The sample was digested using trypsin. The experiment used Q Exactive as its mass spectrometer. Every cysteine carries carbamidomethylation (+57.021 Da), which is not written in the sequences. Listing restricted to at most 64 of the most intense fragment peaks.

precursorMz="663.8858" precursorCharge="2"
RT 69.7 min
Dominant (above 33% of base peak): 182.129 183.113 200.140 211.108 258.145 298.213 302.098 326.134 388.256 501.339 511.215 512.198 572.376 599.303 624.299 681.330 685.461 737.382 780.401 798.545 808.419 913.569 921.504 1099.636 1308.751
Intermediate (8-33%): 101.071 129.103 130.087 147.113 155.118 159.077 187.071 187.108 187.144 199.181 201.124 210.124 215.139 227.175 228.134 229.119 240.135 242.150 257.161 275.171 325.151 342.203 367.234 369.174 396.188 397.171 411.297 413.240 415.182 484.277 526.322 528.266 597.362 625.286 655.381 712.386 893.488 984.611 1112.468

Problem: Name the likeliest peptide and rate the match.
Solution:
* QVDADILALLQK: secure

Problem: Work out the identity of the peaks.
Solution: a1+ (101.071); y1-H2O+ (129.103); y1-NH3+ (130.087); y1+ (147.113); internal DA-CO (159.077); internal DA (187.071); internal IL-CO (199.181); a2+ (200.140); internal DI-CO (201.124); b2-H2O+ (210.124); b2-NH3+ (211.108); internal IL (227.175); b2+ (228.134); internal DI (229.119); internal LQ (242.150); y2-H2O+ (257.161); y2-NH3+ (258.145); y2+ (275.171); internal ILA (298.213); internal DAD (302.098); b3-H2O+ (325.151); b3-NH3+ (326.134); internal DIL (342.203); y3+ (388.256); b4-H2O+ (396.188); b4-NH3+ (397.171); internal ILAL (411.297); internal ADIL (413.240); internal DADI (415.182); y4+ (501.339); b5-H2O+ (511.215); b5-NH3+ (512.198); y5+ (572.376); b6-H2O+ (624.299); b6-NH3+ (625.286); y6+ (685.461); b7-H2O+ (737.382); y7+ (798.545); b8-H2O+ (808.419); y8+ (913.569); b9-H2O+ (921.504); y9+ (984.611); y10+ (1099.636)